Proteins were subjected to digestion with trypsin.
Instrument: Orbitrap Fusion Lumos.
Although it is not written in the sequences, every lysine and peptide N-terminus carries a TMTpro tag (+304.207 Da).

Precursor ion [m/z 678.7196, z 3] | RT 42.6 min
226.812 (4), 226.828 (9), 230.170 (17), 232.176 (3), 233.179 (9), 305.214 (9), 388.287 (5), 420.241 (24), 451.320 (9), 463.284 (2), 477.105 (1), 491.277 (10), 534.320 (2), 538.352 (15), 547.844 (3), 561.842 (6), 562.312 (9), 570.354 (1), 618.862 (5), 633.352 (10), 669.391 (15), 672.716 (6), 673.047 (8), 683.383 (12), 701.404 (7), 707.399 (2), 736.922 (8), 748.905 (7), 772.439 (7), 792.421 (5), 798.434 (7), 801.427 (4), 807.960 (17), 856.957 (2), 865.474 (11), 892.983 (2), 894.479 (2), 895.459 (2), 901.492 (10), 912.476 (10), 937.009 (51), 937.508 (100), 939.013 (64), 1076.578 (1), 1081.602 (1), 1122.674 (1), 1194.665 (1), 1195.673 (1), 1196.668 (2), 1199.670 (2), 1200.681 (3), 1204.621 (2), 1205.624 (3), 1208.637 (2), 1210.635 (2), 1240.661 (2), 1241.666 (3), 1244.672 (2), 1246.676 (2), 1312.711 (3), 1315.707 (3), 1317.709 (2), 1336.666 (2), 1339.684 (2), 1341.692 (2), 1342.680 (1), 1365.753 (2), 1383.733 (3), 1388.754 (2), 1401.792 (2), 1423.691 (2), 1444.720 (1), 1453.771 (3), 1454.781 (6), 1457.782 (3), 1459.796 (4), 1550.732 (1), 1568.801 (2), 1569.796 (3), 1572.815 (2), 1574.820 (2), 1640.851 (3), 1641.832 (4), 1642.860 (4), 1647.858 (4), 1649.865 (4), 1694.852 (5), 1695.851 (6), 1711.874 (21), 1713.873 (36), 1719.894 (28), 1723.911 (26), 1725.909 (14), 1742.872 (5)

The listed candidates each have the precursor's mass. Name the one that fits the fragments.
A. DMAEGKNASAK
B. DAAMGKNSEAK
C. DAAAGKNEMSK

Selected: C, DAAAGKNEMSK.

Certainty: confident
Annotated peaks: b1 420.241, y10++ 807.960, y3 669.391, y2 538.352, b8++ 683.383, b4 633.352, y5 912.476, b2 491.277, whole tag 305.214, b3 562.312, y1 451.320, parent-NH3+++ 673.047, y8++ 736.922, b9++ 748.905, y9++ 772.439, y4 798.434, y7++ 701.404, parent-H2O+++ 672.716, b6++ 561.842, b10++ 792.421, b7++ 618.862, y7 1401.792, b8 1365.753, a3 534.320, a2 463.284, b6 1122.674